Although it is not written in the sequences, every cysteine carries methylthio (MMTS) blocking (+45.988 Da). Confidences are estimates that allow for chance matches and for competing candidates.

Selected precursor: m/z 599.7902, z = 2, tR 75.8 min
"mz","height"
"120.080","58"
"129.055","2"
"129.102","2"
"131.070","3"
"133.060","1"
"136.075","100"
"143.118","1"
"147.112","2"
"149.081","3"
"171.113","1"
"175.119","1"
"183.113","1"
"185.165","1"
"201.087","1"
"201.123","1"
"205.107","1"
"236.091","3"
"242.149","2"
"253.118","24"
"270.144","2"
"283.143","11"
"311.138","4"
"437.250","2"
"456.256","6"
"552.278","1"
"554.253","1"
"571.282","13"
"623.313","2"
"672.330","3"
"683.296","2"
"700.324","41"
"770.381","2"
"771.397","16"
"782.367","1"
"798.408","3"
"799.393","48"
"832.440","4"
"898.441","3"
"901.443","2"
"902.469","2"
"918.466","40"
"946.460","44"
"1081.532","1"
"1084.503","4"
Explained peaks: 253.12 is y2 +YA, 456.26 is b4, 571.28 is b5 +D, 700.32 is b6 +E, 799.39 is b7 +V, 946.46 is b8 +F, 554.25 is b5-NH3, 683.30 is b6-NH3, 782.37 is b7-NH3, 672.33 is a6, 771.40 is a7, 918.47 is a8, 283.14 is int(FY-CO), 311.14 is int(FY), 120.08 is imm(F), 136.08 is imm(Y)
First choice: RLADDEVFYA
Estimated confidence: firm, 99%
Mods: none | Calculated monoisotopic mass: 1197.5666 Da | Precursor mass error: -0.6 ppm | Intensity explained: 88% | Backbone bonds with an ion: 5 of 9 | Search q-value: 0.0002 | Precursor neutral mass: 1197.566 Da | Order taken from the database: R1-D4, Y9-A10

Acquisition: This sample is of Marchantia polymorpha origin. Enzymatic digestion was performed using trypsin. Spectra from Orbitrap Exploris 480, fragmentation method HCD.